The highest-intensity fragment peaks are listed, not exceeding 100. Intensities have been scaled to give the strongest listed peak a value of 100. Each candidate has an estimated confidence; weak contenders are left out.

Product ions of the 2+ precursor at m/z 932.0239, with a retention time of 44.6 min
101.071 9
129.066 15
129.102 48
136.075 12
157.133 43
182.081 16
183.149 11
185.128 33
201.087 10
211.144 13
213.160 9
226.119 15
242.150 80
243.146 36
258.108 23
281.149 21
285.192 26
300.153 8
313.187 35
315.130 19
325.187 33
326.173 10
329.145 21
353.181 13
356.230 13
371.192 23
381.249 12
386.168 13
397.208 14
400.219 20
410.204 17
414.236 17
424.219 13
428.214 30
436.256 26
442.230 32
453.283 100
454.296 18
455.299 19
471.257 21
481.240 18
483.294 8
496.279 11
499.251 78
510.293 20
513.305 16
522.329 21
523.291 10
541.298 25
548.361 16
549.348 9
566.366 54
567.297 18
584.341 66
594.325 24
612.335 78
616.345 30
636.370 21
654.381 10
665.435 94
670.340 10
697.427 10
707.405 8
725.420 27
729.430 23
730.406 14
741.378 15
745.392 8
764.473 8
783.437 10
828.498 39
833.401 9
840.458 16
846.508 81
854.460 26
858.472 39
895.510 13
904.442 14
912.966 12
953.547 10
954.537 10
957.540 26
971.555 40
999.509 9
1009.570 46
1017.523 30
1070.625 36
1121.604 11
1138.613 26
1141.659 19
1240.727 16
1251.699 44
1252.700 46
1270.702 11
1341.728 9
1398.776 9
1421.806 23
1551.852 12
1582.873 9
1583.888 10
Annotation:
y1 +Y: 182.081
y2 +V: 281.149
y4 +KL: 522.329
y5 +N: 636.370
y7 +PL: 846.508
y8 +Y: 1009.570
y9 +E: 1138.613
y10 +I: 1251.699
y12 +GI: 1421.806
b2 +AL: 185.128
b3 +G: 242.150
b4 +A: 313.187
b5 +E: 442.230
b6 +G: 499.251
b7 +I: 612.335
b8 +I: 725.420
b9 +E: 854.460
b10 +Y: 1017.523
b15: 1582.873
b5-H2O: 424.219
b6-H2O: 481.240
b7-H2O: 594.325
b8-H2O: 707.405
b10-H2O: 999.509
b15-NH3 2+: 783.437
a2: 157.133
a4: 285.192
a5: 414.236
a6: 471.257
a7: 584.341
a8: 697.427
int GAE: 258.108
int EGI: 300.153
int GAEG: 315.130
int PLN: 325.187
int LNK: 356.230
int LGAE: 371.192
int PLNK: 453.283
int NKLV: 455.299
int PLNKL: 566.366
int PLNKLV: 665.435
Imm-Y: 136.075
y10 M+1: 1252.700
b15 M+1: 1583.888
Suggested sequence: ALGAEGIIEYPLNKLVY
Estimated confidence: good
Could also be: none
Modifications: none; Error: +7.7 ppm; Share of listed intensity explained: 60%; Backbone bonds with an ion: 13 of 16; Source protein: ATP phosphoribosyltransferase (hisG, B2UR48)

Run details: This sample is of Akkermansia muciniphila ATCC BAA-835 origin. Sample details: strain: MucT (ATCC BAA-835); material: cells; medium: basal medium; treatment: vehicle control; time: 12 h. Digestion protease: trypsin. How were the spectra acquired? On Orbitrap Exploris 480, using HCD.